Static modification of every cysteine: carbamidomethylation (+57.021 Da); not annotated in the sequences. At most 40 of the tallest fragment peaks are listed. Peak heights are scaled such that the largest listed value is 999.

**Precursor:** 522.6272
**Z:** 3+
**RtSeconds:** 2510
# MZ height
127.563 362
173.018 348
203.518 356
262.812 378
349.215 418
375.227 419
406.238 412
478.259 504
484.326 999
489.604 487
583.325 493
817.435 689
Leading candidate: DRTPLPHHQPLRV (90%)
Modified residues: none | Monoisotopic mass: 1564.8586 Da | Error: +0.7 ppm | Share of listed intensity explained: 44% | Backbone bonds with an ion: 3 of 12 | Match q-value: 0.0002 | Protein match: Uncharacterized protein LOC113495989 isoform X1 (LOC113495989, A0A7E5VRB3) | Organism: Trichoplusia ni | Neutral mass: 1564.860 Da
Fragment assignments:
mz,ion
375.227,y6²⁺
484.326,y4
583.325,b5
817.435,b7

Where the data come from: Species: Trichoplusia ni. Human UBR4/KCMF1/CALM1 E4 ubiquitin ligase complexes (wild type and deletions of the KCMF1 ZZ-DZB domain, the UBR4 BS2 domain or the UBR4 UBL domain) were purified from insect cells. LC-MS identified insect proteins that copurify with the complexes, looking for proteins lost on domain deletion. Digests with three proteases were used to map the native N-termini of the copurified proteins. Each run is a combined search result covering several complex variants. Sample conditions: strain: High Five cells; material: purified recombinant human UBR4/KCMF1/CALM1 complex with copurified insect proteins; extract: HisTrap affinity and size-exclusion purification. The digesting enzyme was Asp-N. MS/MS on Orbitrap Exploris 480, fragmentation by HCD.